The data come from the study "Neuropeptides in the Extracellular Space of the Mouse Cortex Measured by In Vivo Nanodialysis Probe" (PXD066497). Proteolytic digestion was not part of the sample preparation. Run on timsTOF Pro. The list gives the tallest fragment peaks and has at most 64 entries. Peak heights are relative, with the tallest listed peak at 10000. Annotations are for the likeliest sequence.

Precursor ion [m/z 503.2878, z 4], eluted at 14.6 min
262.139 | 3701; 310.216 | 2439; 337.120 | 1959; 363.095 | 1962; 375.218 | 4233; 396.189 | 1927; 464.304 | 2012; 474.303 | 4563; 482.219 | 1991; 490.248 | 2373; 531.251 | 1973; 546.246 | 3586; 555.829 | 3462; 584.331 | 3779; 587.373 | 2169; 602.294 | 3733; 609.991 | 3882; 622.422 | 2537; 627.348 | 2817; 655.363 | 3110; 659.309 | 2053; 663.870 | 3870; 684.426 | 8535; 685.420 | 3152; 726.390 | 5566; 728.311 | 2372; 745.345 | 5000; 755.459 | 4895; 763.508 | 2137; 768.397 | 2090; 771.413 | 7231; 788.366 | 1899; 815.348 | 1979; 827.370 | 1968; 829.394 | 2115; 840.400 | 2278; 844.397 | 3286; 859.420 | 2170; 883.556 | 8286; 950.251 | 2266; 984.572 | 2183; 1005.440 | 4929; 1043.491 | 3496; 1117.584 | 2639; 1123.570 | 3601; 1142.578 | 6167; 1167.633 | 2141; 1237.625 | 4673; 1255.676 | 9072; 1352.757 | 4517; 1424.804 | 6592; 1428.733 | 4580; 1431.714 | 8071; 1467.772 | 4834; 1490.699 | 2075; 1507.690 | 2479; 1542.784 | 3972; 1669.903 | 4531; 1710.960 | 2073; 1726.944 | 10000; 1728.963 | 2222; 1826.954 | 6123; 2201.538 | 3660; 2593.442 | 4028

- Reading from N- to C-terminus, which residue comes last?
  That is aspartate (D).

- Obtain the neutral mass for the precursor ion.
  2009.122 Da = 4 × (m/z − 1.00728).

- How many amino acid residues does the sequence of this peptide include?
  Residue count: 19.

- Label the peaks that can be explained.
  262.14	y2
375.22	y3
584.33	b6
587.37	y5
663.87	b13²⁺
684.43	y6
755.46	y7
768.40	b8-H2O
771.41	y14²⁺
883.56	y8
1255.68	b12
1669.90	y15
1726.94	y16

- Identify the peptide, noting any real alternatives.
  1. ALVGKDMANQVKAPLVLKD	confident, 99%